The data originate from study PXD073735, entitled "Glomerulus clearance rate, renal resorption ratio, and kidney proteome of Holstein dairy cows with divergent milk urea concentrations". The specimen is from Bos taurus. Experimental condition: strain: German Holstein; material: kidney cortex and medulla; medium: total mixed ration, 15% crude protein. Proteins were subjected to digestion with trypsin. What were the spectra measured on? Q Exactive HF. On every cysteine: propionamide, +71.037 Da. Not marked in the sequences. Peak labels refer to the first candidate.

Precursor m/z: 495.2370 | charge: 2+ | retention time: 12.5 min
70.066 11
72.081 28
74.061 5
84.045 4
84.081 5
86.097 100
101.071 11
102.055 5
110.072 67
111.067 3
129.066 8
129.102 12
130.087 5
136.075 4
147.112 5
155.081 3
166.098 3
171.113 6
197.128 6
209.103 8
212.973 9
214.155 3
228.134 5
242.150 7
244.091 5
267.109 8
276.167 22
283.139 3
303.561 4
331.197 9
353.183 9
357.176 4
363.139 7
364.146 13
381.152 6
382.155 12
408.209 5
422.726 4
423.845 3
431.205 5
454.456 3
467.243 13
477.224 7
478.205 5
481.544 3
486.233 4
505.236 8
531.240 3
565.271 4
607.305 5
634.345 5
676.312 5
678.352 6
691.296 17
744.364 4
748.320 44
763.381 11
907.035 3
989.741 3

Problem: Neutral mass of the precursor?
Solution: Taking the proton mass 1.00728 off the m/z and then multiplying by 2 gives 988.459 Da.

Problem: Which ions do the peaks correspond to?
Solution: 276.167 y(2), 505.236 y(4), 691.296 y(6), 748.320 y(7), 431.205 y(8)^2, 129.066 b(2), 242.150 b(3), 101.071 a(2), 214.155 a(3), 486.233 precursor-H2O^2, 228.134 LGG internal, 244.091 GGE internal, 357.176 LGGE internal, 74.061 immonium T, 84.045 immonium E-H2O, 86.097 immonium L/I, 102.055 immonium E

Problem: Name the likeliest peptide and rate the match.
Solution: {"GALGGENDTR": 0.98}